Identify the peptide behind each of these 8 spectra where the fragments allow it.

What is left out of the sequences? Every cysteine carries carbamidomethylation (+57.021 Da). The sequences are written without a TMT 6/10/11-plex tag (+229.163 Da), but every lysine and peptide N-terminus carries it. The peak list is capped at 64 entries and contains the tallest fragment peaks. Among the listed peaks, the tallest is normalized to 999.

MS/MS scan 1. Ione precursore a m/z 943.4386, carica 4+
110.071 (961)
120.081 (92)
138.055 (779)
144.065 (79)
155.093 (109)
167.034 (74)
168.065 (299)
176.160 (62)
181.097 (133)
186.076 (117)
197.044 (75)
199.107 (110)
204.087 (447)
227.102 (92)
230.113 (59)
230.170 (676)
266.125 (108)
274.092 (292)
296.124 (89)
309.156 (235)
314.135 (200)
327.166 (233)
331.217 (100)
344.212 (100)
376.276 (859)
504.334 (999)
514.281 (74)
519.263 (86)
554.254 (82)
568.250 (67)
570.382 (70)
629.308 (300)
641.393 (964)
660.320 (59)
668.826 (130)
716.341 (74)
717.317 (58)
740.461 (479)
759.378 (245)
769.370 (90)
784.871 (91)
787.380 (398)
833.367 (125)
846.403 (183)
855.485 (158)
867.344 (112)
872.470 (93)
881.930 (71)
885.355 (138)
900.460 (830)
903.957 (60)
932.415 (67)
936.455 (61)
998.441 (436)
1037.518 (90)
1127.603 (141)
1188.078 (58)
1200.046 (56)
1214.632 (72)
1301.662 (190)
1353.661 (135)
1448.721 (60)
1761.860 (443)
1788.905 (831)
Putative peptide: TNS(+79.97)DSALHQSTMTPTQPESFSSGSQDVHQK
Reliability: highly likely
Peak identities: [(110.071, "imm H"), (120.081, "imm F"), (181.097, "int. TP-H2O"), (199.107, "int. TP"), (227.102, "int. PE"), (230.113, "int. TQ"), (230.170, "tag ion"), (266.125, "int. HQ"), (296.124, "int. PES-H2O"), (309.156, "int. PTQ-H2O"), (314.135, "int. PES"), (327.166, "int. PTQ"), (331.217, "b1"), (376.276, "y1"), (504.334, "y2"), (514.281, "b3-H3PO4"), (519.263, "b8-H3PO4^2"), (568.250, "b8^2"), (629.308, "b4-H3PO4"), (641.393, "y3"), (716.341, "b5-H3PO4"), (717.317, "b11-H2O^2"), (740.461, "y4"), (759.378, "y12-H2O^2"), (787.380, "b6-H3PO4"), (833.367, "b13-H2O^2"), (855.485, "y5"), (867.344, "b6-H2O"), (885.355, "b6"), (900.460, "b7-H3PO4"), (932.415, "b15-H2O^2"), (936.455, "y15-H2O^2"), (998.441, "b7"), (1037.518, "b8-H3PO4"), (1127.603, "y8"), (1214.632, "y9"), (1301.662, "y10"), (1353.661, "b11-H3PO4"), (1448.721, "y11"), (1761.860, "y14")]

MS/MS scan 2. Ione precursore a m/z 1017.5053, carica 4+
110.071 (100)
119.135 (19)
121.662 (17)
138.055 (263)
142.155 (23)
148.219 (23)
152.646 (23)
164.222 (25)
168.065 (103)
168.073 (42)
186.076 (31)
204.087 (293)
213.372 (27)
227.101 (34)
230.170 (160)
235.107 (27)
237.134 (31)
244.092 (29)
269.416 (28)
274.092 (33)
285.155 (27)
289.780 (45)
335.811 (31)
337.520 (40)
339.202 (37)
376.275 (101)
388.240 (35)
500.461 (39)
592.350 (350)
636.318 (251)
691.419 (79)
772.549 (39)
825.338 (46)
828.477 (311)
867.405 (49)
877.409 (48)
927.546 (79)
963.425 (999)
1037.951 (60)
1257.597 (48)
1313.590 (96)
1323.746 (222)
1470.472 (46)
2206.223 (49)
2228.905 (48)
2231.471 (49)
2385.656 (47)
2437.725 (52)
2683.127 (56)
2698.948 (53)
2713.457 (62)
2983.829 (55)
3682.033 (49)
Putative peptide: YQDEDT(+79.97)PPQEHISPQITNEVIGPELVHVSEK
Reliability: highly likely
Peak identities: [(110.071, "imm H"), (227.101, "int. PE"), (230.170, "tag ion"), (237.134, "int. VH"), (244.092, "int. QD"), (339.202, "int. PQI"), (376.275, "y1"), (592.350, "y3"), (636.318, "b3"), (691.419, "y4"), (825.338, "b11^2"), (828.477, "y5"), (927.546, "y6"), (963.425, "b6-H3PO4"), (1037.951, "b15^2"), (1323.746, "y10")]

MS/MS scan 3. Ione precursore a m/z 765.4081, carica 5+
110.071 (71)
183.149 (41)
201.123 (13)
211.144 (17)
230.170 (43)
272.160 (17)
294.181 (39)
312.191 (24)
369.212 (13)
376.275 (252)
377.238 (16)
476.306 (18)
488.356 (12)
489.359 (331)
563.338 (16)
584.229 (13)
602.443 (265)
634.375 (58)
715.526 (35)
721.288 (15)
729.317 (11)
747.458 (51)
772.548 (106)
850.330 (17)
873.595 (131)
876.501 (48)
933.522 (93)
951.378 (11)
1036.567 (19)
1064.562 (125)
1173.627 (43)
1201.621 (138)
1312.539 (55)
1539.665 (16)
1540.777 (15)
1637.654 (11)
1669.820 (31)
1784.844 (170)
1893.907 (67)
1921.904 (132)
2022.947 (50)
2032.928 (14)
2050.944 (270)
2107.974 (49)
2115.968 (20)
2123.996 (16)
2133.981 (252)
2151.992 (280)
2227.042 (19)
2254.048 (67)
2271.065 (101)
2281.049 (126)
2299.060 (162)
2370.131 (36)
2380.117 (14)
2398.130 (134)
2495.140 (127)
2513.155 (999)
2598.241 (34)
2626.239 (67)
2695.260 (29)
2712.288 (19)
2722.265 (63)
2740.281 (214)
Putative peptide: FVSAIEGMHPNQEDHETFVDINPLTGIILK
Reliability: almost certain
Peak identities: [(110.071, "imm H"), (183.149, "int. PL-CO"), (211.144, "int. PL"), (230.170, "tag ion"), (272.160, "int. SAI"), (294.181, "int. PLT-H2O"), (312.191, "int. PLT"), (369.212, "int. PLTG"), (376.275, "y1"), (377.238, "b1"), (476.306, "b2"), (489.359, "y2"), (563.338, "b3"), (584.229, "int. PNQED"), (602.443, "y3"), (634.375, "b4"), (715.526, "y4"), (721.288, "int. PNQEDH"), (747.458, "b5"), (772.548, "y5"), (873.595, "y6"), (876.501, "b6"), (933.522, "b7"), (1036.567, "a8"), (1064.562, "b8"), (1173.627, "a9"), (1201.621, "b9"), (1540.777, "b12"), (1669.820, "b13"), (1784.844, "b14"), (1893.907, "a15"), (1921.904, "b15"), (2022.947, "a16"), (2032.928, "b16-H2O"), (2050.944, "b16"), (2123.996, "a17"), (2133.981, "b17-H2O"), (2151.992, "b17"), (2271.065, "a18"), (2281.049, "b18-H2O"), (2299.060, "b18"), (2370.131, "a19"), (2380.117, "b19-H2O"), (2398.130, "b19"), (2495.140, "b20-H2O"), (2513.155, "b20"), (2598.241, "a21"), (2626.239, "b21"), (2712.288, "a22"), (2722.265, "b22-H2O"), (2740.281, "b22")]

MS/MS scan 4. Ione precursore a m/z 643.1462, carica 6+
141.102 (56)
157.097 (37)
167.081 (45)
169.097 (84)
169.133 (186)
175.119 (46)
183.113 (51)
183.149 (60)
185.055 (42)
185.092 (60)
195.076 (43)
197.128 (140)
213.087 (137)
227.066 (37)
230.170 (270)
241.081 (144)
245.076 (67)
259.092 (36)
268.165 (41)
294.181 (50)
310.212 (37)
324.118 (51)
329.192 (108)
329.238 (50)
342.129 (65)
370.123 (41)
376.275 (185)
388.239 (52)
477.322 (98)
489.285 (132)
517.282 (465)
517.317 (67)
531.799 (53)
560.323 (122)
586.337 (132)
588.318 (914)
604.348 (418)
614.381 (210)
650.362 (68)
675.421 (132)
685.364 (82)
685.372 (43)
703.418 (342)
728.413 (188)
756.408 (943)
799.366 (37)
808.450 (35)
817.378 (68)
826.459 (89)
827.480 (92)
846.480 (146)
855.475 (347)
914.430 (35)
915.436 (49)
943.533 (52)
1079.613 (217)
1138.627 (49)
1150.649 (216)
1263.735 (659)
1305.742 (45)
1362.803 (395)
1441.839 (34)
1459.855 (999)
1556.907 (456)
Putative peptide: GTEAPAVVT(+79.97)EEEDDDEETAPPVIAPRPDHTK
Reliability: more likely than not
Lower-ranked matches: GTEAPAVVTEEEDDDEET(+79.97)APPVIAPRPDHTK - less likely
Peak identities under the best match: [(141.102, "int. AP-CO"), (169.097, "int. AP"), (169.133, "int. PV-CO"), (185.092, "int. PD-CO"), (197.128, "int. PV"), (213.087, "int. PD"), (227.066, "int. ED-H2O"), (230.170, "tag ion"), (241.081, "int. EE-H2O"), (245.076, "int. ED"), (259.092, "int. EE"), (268.165, "int. PAV"), (294.181, "int. PPV"), (310.212, "int. PVI"), (376.275, "y1"), (388.239, "b2"), (477.322, "y2"), (489.285, "a3"), (517.282, "b3"), (531.799, "y7-NH3^2"), (560.323, "a4"), (588.318, "b4"), (614.381, "y3"), (685.372, "b5"), (728.413, "a6"), (756.408, "b6"), (808.450, "y5-H2O"), (826.459, "y5"), (827.480, "a7"), (855.475, "b7"), (1079.613, "y7"), (1150.649, "y8"), (1263.735, "y9"), (1362.803, "y10"), (1441.839, "y11-H2O"), (1459.855, "y11"), (1556.907, "y12")]

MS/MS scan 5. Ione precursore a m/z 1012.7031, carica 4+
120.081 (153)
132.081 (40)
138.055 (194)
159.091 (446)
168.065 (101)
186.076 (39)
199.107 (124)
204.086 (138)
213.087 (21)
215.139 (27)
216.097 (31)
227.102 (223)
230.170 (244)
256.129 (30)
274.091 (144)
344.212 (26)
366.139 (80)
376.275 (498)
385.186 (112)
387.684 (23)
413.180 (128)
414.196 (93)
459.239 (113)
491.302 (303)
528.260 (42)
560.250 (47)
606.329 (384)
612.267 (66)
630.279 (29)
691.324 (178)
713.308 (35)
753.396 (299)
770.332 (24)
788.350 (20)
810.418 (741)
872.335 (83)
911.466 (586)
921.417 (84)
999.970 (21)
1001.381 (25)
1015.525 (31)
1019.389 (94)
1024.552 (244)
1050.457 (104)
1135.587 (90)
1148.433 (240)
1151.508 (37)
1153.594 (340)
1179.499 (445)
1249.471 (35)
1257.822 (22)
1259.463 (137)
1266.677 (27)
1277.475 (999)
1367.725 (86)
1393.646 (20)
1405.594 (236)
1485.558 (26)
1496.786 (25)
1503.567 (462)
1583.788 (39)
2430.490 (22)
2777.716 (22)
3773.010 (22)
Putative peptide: NDS(+79.97)YTEEEPEWFSAGPTSQSETIELTGFDDK
Reliability: almost certain
Peak identities: [(120.081, "imm F"), (159.091, "imm W"), (199.107, "int. PT"), (215.139, "int. TI"), (216.097, "int. SQ"), (227.102, "int. EP"), (230.170, "tag ion"), (256.129, "int. GPT"), (344.212, "b1"), (376.275, "y1"), (413.180, "int. PEW"), (414.196, "int. PTSQ"), (459.239, "b2"), (491.302, "y2"), (528.260, "b3-H3PO4"), (560.250, "int. PEWF"), (606.329, "y3"), (691.324, "b4-H3PO4"), (753.396, "y4"), (810.418, "y5"), (872.335, "b5-H2O"), (911.466, "y6"), (921.417, "b6-H3PO4"), (1001.381, "b6-H2O"), (1019.389, "b6"), (1024.552, "y7"), (1050.457, "b7-H3PO4"), (1135.587, "y8-H2O"), (1148.433, "b7"), (1153.594, "y8"), (1179.499, "b8-H3PO4"), (1259.463, "b8-H2O"), (1266.677, "y9"), (1277.475, "b8"), (1367.725, "y10"), (1405.594, "b10-H3PO4"), (1485.558, "b10-H2O"), (1503.567, "b10"), (1583.788, "y12")]

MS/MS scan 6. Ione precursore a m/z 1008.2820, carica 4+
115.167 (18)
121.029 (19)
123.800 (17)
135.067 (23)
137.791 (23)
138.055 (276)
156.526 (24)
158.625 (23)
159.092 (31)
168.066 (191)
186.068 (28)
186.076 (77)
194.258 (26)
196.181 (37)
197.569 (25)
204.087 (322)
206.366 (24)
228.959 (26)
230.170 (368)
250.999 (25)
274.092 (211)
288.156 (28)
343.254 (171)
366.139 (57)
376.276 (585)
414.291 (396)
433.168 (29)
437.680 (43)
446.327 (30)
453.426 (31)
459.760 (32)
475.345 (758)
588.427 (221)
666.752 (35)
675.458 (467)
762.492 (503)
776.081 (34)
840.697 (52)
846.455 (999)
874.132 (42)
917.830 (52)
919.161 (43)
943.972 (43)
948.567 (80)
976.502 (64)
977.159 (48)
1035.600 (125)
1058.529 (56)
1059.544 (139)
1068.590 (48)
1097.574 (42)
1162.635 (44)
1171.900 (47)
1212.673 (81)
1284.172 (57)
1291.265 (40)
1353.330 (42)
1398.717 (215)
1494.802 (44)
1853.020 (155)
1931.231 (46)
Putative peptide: LAPGYDPDTVAS(+79.97)PKPVSSTVSGTTQSWSSLVK
Reliability: more likely than not
Lower-ranked matches: LAPGYDPDT(+79.97)VASPKPVSSTVSGTTQSWSSLVK - less likely
Peak identities under the best match: [(159.092, "imm W"), (230.170, "tag ion"), (288.156, "int. STV"), (343.254, "b1"), (376.276, "y1"), (414.291, "b2"), (433.168, "int. PGYD"), (475.345, "y2"), (588.427, "y3"), (675.458, "y4"), (762.492, "y5"), (846.455, "b6"), (948.567, "y6"), (1035.600, "y7"), (1058.529, "b8"), (1068.590, "b17-H3PO4^2"), (1162.635, "b19-H3PO4^2"), (1398.717, "b12-H3PO4"), (1853.020, "b14-H3PO4")]

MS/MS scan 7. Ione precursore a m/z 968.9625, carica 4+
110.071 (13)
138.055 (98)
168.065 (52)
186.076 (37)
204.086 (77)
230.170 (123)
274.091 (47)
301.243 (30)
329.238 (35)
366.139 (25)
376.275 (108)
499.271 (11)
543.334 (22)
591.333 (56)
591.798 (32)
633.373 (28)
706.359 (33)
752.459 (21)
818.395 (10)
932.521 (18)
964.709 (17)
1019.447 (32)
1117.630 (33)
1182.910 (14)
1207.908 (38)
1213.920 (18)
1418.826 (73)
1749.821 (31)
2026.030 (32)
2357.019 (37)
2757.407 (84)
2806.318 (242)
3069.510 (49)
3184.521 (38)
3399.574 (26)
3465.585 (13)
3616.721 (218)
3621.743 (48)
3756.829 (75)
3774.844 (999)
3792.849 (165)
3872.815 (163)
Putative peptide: VFDDES(+79.97)DEKEDEEYADEKGLEAADK
Reliability: highly likely
Peak identities: [(230.170, "tag ion"), (301.243, "a1"), (329.238, "b1"), (376.275, "y1"), (591.333, "b3"), (633.373, "y4"), (706.359, "b4"), (932.521, "y7"), (964.709, "p-NH3^4"), (1019.447, "b7-H3PO4"), (1418.826, "y9"), (1749.821, "b11-H3PO4"), (2026.030, "y14"), (2357.019, "b16-H3PO4"), (3069.510, "y21-H3PO4"), (3184.521, "y22-H3PO4"), (3399.574, "b24-H3PO4"), (3872.815, "p")]

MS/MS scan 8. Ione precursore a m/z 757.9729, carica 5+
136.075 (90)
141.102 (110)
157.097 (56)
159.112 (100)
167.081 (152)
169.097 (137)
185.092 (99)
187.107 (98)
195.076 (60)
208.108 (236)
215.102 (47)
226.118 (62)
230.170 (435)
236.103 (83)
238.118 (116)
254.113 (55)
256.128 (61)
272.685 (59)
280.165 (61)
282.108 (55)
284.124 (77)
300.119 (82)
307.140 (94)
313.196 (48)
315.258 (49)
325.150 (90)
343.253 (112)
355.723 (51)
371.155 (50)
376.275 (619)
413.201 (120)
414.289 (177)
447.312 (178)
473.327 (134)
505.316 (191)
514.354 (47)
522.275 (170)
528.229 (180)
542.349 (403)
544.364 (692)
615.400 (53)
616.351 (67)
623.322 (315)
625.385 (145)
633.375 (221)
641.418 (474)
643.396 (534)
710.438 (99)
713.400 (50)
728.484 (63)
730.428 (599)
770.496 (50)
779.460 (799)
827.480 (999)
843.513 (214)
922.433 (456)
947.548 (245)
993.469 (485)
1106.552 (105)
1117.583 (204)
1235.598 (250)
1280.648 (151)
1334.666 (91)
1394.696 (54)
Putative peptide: LAQTLSCNYNQPSLDDVSVVDSSPASS(+79.97)PPAK
Reliability: highly likely
Peak identities: [(136.075, "imm Y"), (230.170, "tag ion"), (238.118, "int. SPA-H2O"), (256.128, "int. SPA"), (272.685, "y3^2"), (315.258, "a1"), (343.253, "b1"), (355.723, "y5-H3PO4^2"), (376.275, "y1"), (413.201, "int. PSLD"), (414.289, "b2"), (447.312, "y2"), (514.354, "a3"), (528.229, "int. PSLDD"), (542.349, "b3"), (544.364, "y3"), (615.400, "a4"), (625.385, "b4-H2O"), (641.418, "y4"), (643.396, "b4"), (710.438, "y5-H3PO4"), (843.513, "b6"), (1117.583, "b8"), (1280.648, "b9"), (1394.696, "b10")]

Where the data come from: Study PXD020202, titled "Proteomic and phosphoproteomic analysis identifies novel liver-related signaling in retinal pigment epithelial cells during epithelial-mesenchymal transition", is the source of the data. Organism: Homo sapiens. The digesting enzyme was trypsin. Measured on Q Exactive. Fragments with a clear isotope pattern were recalculated as singly charged ions.